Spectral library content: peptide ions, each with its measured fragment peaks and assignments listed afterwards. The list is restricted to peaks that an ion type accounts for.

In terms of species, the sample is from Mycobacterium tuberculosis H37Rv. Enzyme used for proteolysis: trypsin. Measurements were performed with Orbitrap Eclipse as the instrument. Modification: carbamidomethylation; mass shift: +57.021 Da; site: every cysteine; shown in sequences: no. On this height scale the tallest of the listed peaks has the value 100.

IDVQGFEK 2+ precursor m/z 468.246
129.102 ... 44 y1-H2O
130.086 ... 52 y1-NH3
147.113 ... 58 y1
201.124 ... 31 a2
229.119 ... 37 b2
480.249 ... 60 y4
591.286 ... 50 y5-NH3
608.310 ... 29 y5
707.380 ... 61 y6
822.407 ... 100 y7
Conf.: secure, 99%

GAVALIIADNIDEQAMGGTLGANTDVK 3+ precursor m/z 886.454
147.113 ... 11 y1
228.134 ... 36 b3
242.151 ... 11 internal AVA
246.181 ... 15 y2
299.172 ... 36 b4
384.261 ... 24 a5
412.257 ... 69 b5
414.200 ... 11 internal IADN
497.346 ... 19 a6
525.340 ... 63 b6
576.301 ... 21 y5
638.428 ... 24 b7
647.338 ... 15 y6
704.359 ... 86 y7
709.471 ... 12 b8
817.447 ... 37 y8
824.487 ... 10 b9
975.510 ... 33 y10
1014.515 ... 19 y11-H2O
1032.532 ... 100 y11
1051.613 ... 16 b11
1163.573 ... 44 y12
1216.590 ... 11 y13-H2O
1234.614 ... 34 y13
Conf.: secure, 99%

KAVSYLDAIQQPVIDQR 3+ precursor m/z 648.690
136.075 ... 30 imm Y
175.119 ... 40 y1
182.129 ... 15 b2-H2O
200.140 ... 40 b2
303.178 ... 58 y2
364.208 ... 20 y6(2+)
531.292 ... 17 y4
727.412 ... 100 y6
777.421 ... 15 b7
848.453 ... 48 b8
855.472 ... 14 y7
961.541 ... 25 b9
Conf.: secure, 99%

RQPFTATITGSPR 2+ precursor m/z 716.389
112.087 ... 8 imm R-NH3
157.108 ... 42 y1-H2O
158.092 ... 12 y1-NH3
175.119 ... 17 y1
255.145 ... 48 y2-NH3
268.139 ... 13 b2-NH3
272.172 ... 21 y2
285.167 ... 20 b2
630.340 ... 14 b5
701.386 ... 22 b6
707.383 ... 18 parent-H2O(2+)
707.880 ... 100 parent-NH3(2+)
802.434 ... 17 b7
915.494 ... 12 b8
1147.612 ... 67 y11
1160.615 ... 14 b11
1275.666 ... 25 y12
1276.662 ... 25 y12 iso1
Conf.: secure, 99%